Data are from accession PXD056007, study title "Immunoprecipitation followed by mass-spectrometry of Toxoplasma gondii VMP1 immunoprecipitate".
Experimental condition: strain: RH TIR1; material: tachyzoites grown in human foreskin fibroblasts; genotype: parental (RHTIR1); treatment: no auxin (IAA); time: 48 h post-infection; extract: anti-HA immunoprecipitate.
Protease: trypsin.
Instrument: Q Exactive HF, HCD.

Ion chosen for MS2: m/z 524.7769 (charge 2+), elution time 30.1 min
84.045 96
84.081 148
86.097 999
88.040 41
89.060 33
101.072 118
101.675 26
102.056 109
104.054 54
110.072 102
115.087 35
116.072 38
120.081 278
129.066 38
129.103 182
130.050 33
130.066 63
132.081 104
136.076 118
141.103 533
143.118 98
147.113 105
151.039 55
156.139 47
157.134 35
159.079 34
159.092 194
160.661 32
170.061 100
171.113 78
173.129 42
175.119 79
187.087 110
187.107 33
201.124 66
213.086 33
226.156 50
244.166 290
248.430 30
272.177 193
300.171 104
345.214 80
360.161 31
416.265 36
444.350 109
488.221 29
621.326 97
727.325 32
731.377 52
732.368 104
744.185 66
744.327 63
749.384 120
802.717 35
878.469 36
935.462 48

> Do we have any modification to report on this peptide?
No reportable modification.

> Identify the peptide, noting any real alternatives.
LWQFETPK, probability 99%

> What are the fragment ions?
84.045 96 immonium E-H2O
84.081 148 immonium K-NH3
86.097 999 immonium L/I
88.040 41 ?
89.060 33 ?
101.072 118 immonium Q
101.675 26 ?
102.056 109 immonium E
104.054 54 ?
110.072 102 ?
115.087 35 ?
116.072 38 ?
120.081 278 immonium F
129.066 38 ?
129.103 182 y1-H2O
130.050 33 ?
130.066 63 ?
132.081 104 ?
136.076 118 ?
141.103 533 ?
143.118 98 ?
147.113 105 y1
151.039 55 ?
156.139 47 ?
157.134 35 ?
159.079 34 ?
159.092 194 immonium W
160.661 32 ?
170.061 100 ?
171.113 78 ?
173.129 42 ?
175.119 79 ?
187.087 110 ?
187.107 33 ?
201.124 66 ?
213.086 33 ?
226.156 50 y2-H2O
244.166 290 y2
248.430 30 ?
272.177 193 a2
300.171 104 b2
345.214 80 y3
360.161 31 ?
416.265 36 ?
444.350 109 ?
488.221 29 ?
621.326 97 y5
727.325 32 ?
731.377 52 y6-H2O
732.368 104 ?
744.185 66 ?
744.327 63 ?
749.384 120 y6
802.717 35 ?
878.469 36 ?
935.462 48 y7

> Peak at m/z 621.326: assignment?
The ion y5 accounts for m/z 621.326: the last 5 residues (FETPK), charge 1+.

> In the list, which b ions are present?
b2.

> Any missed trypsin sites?
No.

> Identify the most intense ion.
The peak at m/z 86.097 is the ion immonium L/I, which here means the immonium ion of leucine or isoleucine.